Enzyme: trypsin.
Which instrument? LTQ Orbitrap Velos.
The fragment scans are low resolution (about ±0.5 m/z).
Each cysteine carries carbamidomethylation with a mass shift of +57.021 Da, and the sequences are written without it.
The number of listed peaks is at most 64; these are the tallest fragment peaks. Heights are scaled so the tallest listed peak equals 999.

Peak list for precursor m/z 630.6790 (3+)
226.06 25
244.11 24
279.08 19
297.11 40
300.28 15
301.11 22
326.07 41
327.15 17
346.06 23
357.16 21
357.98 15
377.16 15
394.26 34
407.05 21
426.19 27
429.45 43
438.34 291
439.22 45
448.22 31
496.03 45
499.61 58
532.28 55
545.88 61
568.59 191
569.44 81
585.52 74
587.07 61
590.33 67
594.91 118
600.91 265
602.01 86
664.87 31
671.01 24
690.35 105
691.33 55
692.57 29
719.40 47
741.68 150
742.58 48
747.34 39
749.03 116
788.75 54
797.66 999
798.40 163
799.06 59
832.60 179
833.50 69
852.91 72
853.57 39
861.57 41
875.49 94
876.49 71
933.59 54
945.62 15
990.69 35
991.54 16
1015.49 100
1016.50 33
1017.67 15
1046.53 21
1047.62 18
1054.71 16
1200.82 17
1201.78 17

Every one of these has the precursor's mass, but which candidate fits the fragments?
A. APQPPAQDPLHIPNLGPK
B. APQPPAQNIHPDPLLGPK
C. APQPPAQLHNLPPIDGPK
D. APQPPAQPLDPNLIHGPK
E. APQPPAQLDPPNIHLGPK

Option D: APQPPAQPLDPNLIHGPK.

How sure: confident
Assignments: 797.66 [y15++]; 438.34 [y4 or y8++]; 600.91 [y11++]; 749.03 [y14++]; 690.35 [b7]; 1015.49 [b10]; 875.49 [y8]; 691.33 [b7 isotope]; 496.03 [y9++]; 861.57 [y16++]; 297.11 [b3]; 990.69 [y9]; 394.26 [b4]; 1016.50 [b10 isotope]; 664.87 [y12++]; 226.06 [y2-H2O]; 244.11 [y2]; 301.11 [y3]; 991.54 [y9 isotope]